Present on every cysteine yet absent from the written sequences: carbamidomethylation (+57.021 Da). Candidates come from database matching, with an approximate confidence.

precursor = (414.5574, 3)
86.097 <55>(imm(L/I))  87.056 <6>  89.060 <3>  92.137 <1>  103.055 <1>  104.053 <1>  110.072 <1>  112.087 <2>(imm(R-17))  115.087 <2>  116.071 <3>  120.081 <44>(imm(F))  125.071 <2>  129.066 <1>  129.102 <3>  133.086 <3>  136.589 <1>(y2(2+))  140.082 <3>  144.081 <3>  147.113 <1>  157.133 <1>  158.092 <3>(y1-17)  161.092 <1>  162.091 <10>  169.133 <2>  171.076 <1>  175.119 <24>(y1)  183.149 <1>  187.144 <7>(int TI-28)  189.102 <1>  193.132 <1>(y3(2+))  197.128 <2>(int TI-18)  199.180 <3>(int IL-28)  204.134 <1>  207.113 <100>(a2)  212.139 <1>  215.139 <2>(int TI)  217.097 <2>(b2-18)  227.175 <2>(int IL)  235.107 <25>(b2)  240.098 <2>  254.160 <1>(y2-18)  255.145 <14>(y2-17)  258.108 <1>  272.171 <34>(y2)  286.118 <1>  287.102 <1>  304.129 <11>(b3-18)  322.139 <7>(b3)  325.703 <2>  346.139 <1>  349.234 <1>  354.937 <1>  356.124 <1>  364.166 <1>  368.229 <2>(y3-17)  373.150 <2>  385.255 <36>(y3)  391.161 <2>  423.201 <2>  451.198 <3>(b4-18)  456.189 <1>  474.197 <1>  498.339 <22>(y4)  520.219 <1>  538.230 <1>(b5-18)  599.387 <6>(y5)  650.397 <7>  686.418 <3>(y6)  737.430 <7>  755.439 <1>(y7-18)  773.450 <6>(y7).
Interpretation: SFSFSSTILPR (confidence 99%)
PTMs: none
Elemental formula: C57H88N14O17
Monoisotopic mass: 1240.6452 Da
Precursor error: +4.2 ppm
Source protein: VanW-like protein (vanW_2, C7G5X1)
Precursor neutral mass: 1240.650 Da

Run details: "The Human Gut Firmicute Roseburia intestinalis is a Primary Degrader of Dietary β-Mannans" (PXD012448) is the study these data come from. Organism: Roseburia intestinalis L1-82. Recorded for this sample: strain: L1-82; genome: PRJNA30005; medium: YCFA with 0.5% glucose; time: mid-exponential phase. The protease here was trypsin. Run on Q Exactive, fragmented with HCD.